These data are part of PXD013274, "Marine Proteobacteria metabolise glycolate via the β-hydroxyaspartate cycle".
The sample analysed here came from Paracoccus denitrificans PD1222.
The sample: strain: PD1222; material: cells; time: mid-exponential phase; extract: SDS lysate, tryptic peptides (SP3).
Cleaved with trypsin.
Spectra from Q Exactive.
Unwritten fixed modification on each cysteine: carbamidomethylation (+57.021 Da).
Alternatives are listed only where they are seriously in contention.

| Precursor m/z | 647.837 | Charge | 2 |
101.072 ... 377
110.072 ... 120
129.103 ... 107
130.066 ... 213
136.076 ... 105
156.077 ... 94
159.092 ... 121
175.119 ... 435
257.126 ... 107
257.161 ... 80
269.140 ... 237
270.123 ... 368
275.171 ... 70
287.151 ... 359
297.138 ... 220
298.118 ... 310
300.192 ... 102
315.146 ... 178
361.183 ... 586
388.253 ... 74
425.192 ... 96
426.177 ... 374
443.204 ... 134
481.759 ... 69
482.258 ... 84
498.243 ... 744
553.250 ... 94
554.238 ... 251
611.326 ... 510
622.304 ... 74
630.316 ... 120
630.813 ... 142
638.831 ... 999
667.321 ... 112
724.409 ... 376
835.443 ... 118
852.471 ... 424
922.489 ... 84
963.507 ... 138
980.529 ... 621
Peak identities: 175.119 is y1, 361.183 is y3, 498.243 is y4, 611.326 is y5, 724.409 is y6, 852.471 is y7, 980.529 is y8, 315.146 is b2, 443.204 is b3, 835.443 is y7-NH3, 963.507 is y8-NH3, 481.759 is y8-H2O(2+), 482.258 is y8-NH3(2+), 297.138 is b2-H2O, 298.118 is b2-NH3, 425.192 is b3-H2O, 426.177 is b3-NH3, 553.250 is b4-H2O, 554.238 is b4-NH3, 667.321 is b5-NH3, 101.072 is a1, 287.151 is a2, 638.831 is prec-H2O(2+), 257.126 is internal QQ, 110.072 is imm H, 159.092 is imm W
Potential peptides:
  QWQQLLHGER [almost certain]
Mods: none; Molecular formula: C57H87N19O16; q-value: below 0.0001; Order taken from the database: Q1-W2, G8-E9